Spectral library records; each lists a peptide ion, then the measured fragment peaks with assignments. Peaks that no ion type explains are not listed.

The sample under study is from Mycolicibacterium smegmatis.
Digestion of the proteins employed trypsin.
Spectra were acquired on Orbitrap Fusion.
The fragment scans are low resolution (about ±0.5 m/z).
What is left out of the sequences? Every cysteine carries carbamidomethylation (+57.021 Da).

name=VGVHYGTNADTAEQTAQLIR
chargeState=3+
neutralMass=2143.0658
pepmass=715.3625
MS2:
	[129.13, 44] (a2)
	[136.02, 26] (immonium Y)
	[175.07, 100] (y1)
	[228.12, 25] (a3)
	[256.17, 37] (b3)
	[271.13, 24] (y2-NH3)
	[301.02, 30] (y5^2+)
	[365.22, 29] (a4)
	[393.26, 31] (b4)
	[529.37, 41] (y4)
	[538.26, 19] (b5-H2O)
	[556.37, 28] (b5)
	[600.54, 61] (y5)
	[701.51, 54] (y6)
	[702.40, 25] (y6 iso1)
	[811.39, 31] (b8-NH3)
	[828.43, 35] (b8)
	[829.58, 70] (y7)
	[830.57, 23] (y7 iso1)
	[958.54, 46] (y8)
Probability correct: 0.99

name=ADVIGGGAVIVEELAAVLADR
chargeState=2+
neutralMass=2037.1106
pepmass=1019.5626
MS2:
	[159.07, 23] (a2)
	[175.13, 75] (y1)
	[187.06, 19] (b2)
	[258.09, 22] (a3)
	[286.08, 69] (b3)
	[371.17, 21] (a4)
	[399.15, 17] (b4)
	[474.24, 40] (y4)
	[513.23, 16] (b6)
	[570.28, 22] (b7)
	[573.27, 26] (y5)
	[641.35, 39] (b8)
	[644.33, 32] (y6)
	[715.30, 35] (y7)
	[740.41, 29] (b9)
	[828.51, 26] (y8)
	[957.60, 34] (y9)
	[1086.59, 58] (y10)
	[1087.55, 18] (y10 iso1)
	[1185.66, 99] (y11)
	[1186.68, 28] (y11 iso1)
	[1298.71, 100] (y12)
	[1299.76, 35] (y12 iso1)
	[1397.76, 37] (y13)
Probability correct: 0.99

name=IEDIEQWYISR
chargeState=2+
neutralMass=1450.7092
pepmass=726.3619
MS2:
	[136.06, 100] (immonium Y)
	[159.05, 21] (immonium W)
	[175.12, 29] (y1)
	[215.14, 16] (a2)
	[262.12, 11] (y2)
	[358.17, 13] (b3)
	[852.45, 12] (y6)
	[981.52, 17] (y7)
	[1209.57, 14] (y9)
Probability correct: 0.99

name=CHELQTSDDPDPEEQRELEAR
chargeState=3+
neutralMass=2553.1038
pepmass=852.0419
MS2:
	[175.19, 14] (y1)
	[246.14, 21] (y2)
	[298.09, 42] (b2)
	[427.18, 29] (b3)
	[451.27, 6] (y7^2+)
	[515.89, 6] (y8^2+)
	[540.24, 17] (b4)
	[628.89, 100] (y10^2+)
	[726.09, 6] (y12-H2O^2+)
	[735.11, 81] (y12^2+)
	[753.15, 7] (y19^3+)
	[792.64, 13] (y13^2+)
	[944.23, 13] (y16^2+)
	[1064.80, 15] (y18^2+)
	[1086.44, 6] (b9)
	[1129.33, 6] (y19^2+)
Probability correct: 0.99